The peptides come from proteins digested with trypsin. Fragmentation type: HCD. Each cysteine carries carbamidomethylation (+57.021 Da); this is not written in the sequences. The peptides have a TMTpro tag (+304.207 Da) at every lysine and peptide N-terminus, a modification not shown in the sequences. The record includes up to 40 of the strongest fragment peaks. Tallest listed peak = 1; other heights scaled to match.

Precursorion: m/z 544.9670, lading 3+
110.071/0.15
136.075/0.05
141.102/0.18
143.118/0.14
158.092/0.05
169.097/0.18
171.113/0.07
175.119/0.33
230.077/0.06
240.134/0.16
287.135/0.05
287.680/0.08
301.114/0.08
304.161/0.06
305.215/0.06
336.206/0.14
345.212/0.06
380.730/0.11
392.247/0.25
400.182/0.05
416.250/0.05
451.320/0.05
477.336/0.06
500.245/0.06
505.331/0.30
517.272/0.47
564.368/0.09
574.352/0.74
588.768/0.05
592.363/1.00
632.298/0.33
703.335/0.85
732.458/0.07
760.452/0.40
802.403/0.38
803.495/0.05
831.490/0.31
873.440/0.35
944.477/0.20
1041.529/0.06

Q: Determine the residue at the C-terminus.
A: Arginine [R].

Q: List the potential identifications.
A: SLSPAAVADNVER
Est. probability: 99%

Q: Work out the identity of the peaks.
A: 141.102: internal-PA-CO, 143.118: internal-AV-CO, 158.092: y1-NH3, 169.097: internal-PA, 171.113: internal-AV, 175.119: y1, 230.077: internal-DN, 240.134: internal-PAA, 287.135: y2-NH3, 301.114: internal-ADN, 304.161: y2, 305.215: cleaved tag, 392.247: b1, 400.182: internal-VADN, 477.336: a2, 500.245: y4-NH3, 505.331: b2, 517.272: y4, 564.368: a3, 574.352: b3-H2O, 592.363: b3, 632.298: y5, 703.335: y6, 732.458: a5, 760.452: b5, 802.403: y7, 803.495: a6, 831.490: b6, 873.440: y8, 944.477: y9, 1041.529: y10